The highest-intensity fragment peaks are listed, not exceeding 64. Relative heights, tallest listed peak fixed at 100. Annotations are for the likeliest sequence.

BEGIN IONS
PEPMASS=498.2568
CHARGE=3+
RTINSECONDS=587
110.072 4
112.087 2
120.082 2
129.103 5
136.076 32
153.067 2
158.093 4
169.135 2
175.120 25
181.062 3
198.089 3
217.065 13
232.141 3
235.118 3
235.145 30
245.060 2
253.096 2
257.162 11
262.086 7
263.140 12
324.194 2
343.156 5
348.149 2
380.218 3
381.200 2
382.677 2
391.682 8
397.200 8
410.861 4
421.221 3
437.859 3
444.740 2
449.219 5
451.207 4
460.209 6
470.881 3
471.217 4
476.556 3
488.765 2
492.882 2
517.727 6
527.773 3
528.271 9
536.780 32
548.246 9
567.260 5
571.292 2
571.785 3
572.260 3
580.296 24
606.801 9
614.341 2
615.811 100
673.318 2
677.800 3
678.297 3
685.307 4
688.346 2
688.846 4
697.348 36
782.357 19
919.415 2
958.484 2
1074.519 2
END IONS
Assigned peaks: 112.087 -> Imm-R-NH3 | 136.076 -> Imm-Y | 158.093 -> y1-NH3 | 175.120 -> y1 | 235.145 -> a2 | 263.140 -> b2 | 380.218 -> y7(2+) | 444.740 -> y8(2+) | 527.773 -> y10-H2O(2+) | 528.271 -> y10-NH3(2+) | 536.780 -> y10(2+) | 571.292 -> y11-H2O(2+) | 571.785 -> y11-NH3(2+) | 580.296 -> y11(2+) | 614.341 -> y6-NH3 | 615.811 -> y12(2+) | 688.346 -> y13-H2O(2+) | 697.348 -> y13(2+)
Best candidate: VYASPSEQTAAGRR
Conf.: 99%
Molecular formula: C62H101N21O22
Calculated mass: 1491.7430 Da
Share of listed intensity explained: 61%
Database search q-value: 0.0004
Measured neutral mass: 1491.749 Da

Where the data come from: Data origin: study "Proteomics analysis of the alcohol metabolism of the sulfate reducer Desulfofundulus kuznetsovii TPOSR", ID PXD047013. organism=Desulfofundulus sp. TPOSR. Recorded for this sample: strain: TPOSR (DSM 110707); genome: GCF_011393055.1; material: cells; treatment: lactate (20 mM) as electron donor; time: mid-exponential phase. Protease: trypsin. Tandem mass spectra were obtained on Orbitrap Exploris 480 by means of HCD fragmentation.